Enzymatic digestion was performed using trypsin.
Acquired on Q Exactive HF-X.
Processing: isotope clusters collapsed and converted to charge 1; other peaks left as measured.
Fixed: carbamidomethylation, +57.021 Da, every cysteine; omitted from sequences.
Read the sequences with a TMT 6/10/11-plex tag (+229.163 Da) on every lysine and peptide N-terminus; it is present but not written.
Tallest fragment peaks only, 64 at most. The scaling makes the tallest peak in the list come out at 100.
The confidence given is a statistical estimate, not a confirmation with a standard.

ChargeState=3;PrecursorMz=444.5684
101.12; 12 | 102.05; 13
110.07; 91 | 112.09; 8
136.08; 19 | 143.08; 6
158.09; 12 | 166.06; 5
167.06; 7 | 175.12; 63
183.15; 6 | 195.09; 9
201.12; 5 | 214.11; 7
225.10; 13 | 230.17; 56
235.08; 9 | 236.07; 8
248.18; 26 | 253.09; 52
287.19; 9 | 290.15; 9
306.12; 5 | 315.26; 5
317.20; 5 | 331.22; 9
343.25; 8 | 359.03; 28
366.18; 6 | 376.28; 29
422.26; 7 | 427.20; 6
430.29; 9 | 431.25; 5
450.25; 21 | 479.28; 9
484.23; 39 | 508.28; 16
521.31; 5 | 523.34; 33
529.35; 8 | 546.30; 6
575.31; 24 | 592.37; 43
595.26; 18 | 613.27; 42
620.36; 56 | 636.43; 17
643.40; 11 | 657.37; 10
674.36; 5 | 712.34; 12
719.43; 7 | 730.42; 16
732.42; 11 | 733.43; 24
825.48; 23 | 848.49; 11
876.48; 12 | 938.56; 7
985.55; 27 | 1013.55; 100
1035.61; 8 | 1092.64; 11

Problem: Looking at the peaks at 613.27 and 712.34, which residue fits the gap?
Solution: The difference is 99.07, which corresponds to valine (V), residue mass 99.07.

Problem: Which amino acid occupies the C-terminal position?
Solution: Arginine (R).

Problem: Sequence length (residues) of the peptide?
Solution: 10 residues in total.

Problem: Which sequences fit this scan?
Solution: GYGLVEGHDR (confidence 99%)

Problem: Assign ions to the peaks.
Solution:
immonium E	102.05
immonium H	110.07
immonium R-NH3	112.09
immonium Y	136.08
y(1)-NH3	158.09
y(1)	175.12
y(3)(2+)	214.11
intact tag	230.17
b(1)	287.19
y(2)	290.15
a(2)	422.26
y(3)	427.20
b(2)	450.25
a(3)	479.28
y(4)	484.23
a(4)	592.37
y(5)-H2O	595.26
y(5)	613.27
b(4)	620.36
y(6)	712.34
b(5)	719.43

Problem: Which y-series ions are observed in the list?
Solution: y1, y2, y3, y4, y5 and y6.